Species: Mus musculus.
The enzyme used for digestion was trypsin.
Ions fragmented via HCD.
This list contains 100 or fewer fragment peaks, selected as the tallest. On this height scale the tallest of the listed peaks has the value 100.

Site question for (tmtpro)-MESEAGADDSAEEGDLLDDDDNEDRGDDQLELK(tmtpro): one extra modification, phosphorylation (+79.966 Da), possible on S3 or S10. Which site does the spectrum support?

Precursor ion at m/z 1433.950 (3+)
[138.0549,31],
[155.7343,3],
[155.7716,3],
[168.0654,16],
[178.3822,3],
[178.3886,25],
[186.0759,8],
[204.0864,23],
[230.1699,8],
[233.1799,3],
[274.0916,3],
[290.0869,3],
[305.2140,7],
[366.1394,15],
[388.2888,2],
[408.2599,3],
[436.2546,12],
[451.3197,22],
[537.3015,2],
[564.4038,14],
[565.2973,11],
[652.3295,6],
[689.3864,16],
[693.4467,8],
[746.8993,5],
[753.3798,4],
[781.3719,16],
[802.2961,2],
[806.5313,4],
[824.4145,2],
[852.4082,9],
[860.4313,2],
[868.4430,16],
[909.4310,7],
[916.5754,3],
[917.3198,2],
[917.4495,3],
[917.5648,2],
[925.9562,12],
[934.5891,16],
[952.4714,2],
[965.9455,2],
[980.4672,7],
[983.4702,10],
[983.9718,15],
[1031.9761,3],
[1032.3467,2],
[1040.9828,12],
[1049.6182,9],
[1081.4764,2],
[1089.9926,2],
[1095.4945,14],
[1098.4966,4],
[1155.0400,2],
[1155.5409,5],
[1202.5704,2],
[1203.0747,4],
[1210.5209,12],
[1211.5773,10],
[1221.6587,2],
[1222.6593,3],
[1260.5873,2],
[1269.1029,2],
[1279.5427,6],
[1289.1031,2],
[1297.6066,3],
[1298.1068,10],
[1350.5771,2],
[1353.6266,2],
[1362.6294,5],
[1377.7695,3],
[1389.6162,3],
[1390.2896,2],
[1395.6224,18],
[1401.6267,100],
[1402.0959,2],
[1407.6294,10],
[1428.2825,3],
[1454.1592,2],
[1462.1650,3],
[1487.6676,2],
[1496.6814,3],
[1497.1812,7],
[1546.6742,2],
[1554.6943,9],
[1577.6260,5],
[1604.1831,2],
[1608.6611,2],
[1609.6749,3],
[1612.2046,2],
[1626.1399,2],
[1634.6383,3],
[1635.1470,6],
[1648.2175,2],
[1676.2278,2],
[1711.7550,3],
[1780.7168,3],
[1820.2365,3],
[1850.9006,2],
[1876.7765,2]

Putting the modification on S10 matches b4 at 781.3719, b8 at 1095.4945 and b9 at 1210.5209; putting it on S3 does not. The modified residue is S10: (tmtpro)-MESEAGADDS(ph)AEEGDLLDDDDNEDRGDDQLELK(tmtpro).

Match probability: 0.99
What each peak is: 451.3197 (y1); 868.4430 (y12 2+); 934.5891 (y5); 689.3864 (y9 2+); 781.3719 (b4); 983.9718 (y14 2+ isotope); 1095.4945 (b8); 564.4038 (y2); 925.9562 (y13 2+); 1040.9828 (y15 2+); 1210.5209 (b9); 436.2546 (b1); 565.2973 (b2); 983.4702 (y14 2+); 1211.5773 (y18 2+); 852.4082 (b5); 1049.6182 (y6); 693.4467 (y3); 980.4672 (b7); 305.2140 (cleaved tag); 1497.1812 (y24-H3PO4 2+ isotope); 909.4310 (b6); 1635.1470 (b28-H3PO4 2+ isotope); 652.3295 (b3); 1279.5427 (b10-H3PO4); 746.8993 (y10 2+); 1155.5409 (y17 2+ isotope); 1098.4966 (y16 2+); 806.5313 (y4); 753.3798 (a4); 1203.0747 (y18-NH3 2+); 1031.9761 (y15-H2O 2+); 408.2599 (a1); 1780.7168 (b15-H3PO4); 1462.1650 (y23 2+); 1428.2825 (precursor-NH3 3+); 1634.6383 (b28-H3PO4 2+); 916.5754 (y5-H2O); 1297.6066 (y20 2+); 1377.7695 (y9); 917.4495 (y13-NH3 2+); 1609.6749 (b13-H3PO4 isotope); 1496.6814 (y24-H3PO4 2+); 917.5648 (y5-NH3); 1202.5704 (y18-H2O 2+); 1350.5771 (b11-H3PO4); 1269.1029 (y19 2+); 1221.6587 (y8); 1155.0400 (y17 2+); 1260.5873 (y19-NH3 2+); 537.3015 (a2); 1850.9006 (y13); 1089.9926 (y16-NH3 2+); 952.4714 (a7); 1608.6611 (b13-H3PO4); 1289.1031 (y20-NH3 2+); 824.4145 (a5)